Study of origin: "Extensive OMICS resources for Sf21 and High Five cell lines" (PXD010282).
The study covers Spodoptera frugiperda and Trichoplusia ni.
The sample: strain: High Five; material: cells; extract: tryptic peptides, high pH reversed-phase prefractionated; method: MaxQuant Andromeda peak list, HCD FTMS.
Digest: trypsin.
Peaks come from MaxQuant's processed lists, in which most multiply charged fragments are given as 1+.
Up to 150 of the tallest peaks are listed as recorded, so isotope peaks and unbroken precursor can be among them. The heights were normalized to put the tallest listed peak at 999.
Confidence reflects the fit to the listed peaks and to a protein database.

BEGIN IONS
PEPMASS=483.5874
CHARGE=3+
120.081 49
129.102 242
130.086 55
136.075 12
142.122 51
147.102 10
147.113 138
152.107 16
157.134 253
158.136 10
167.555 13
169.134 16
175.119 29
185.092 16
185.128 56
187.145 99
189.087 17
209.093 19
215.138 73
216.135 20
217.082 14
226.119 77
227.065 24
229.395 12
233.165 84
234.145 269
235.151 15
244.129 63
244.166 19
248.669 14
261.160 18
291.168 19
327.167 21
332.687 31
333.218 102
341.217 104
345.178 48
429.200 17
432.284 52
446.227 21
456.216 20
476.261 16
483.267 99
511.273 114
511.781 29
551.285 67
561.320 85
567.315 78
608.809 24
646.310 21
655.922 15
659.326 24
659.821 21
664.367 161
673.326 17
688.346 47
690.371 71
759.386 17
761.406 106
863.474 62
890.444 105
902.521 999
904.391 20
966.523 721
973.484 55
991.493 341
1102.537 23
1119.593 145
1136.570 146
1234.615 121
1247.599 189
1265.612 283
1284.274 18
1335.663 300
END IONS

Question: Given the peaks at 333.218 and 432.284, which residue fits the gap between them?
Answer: The interval measures 99.066 and matches valine (V), residue mass 99.068.

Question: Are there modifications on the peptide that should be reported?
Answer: No, none.

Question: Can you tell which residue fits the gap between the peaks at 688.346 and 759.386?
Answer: It works out to 71.040, which fits alanine (A) (residue mass 71.037).

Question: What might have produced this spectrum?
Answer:
1. LTDKTEAEEVVSK: 0.99

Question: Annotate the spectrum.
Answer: 129.10: y1-H2O, 130.09: y1-NH3, 147.11: y1, 187.15: a2, 215.14: b2, 216.14: y2-H2O, 234.15: y2, 235.15: y2 13C, 327.17: int(TDK-H2O), 333.22: y3, 345.18: int(TDK), 429.20: int(AEEV), 432.28: y4, 446.23: int(TDKT), 551.29: y10-H2O²⁺, 561.32: y5, 608.81: y11-H2O²⁺, 659.33: y12-H2O²⁺, 688.35: b6, 690.37: y6, 759.39: b7, 761.41: y7, 890.44: y8, 973.48: y9-H2O, 991.49: y9, 1119.59: y10, 1234.62: y11, 1335.66: y12

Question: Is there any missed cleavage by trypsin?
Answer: The number of missed sites is 1: after K4.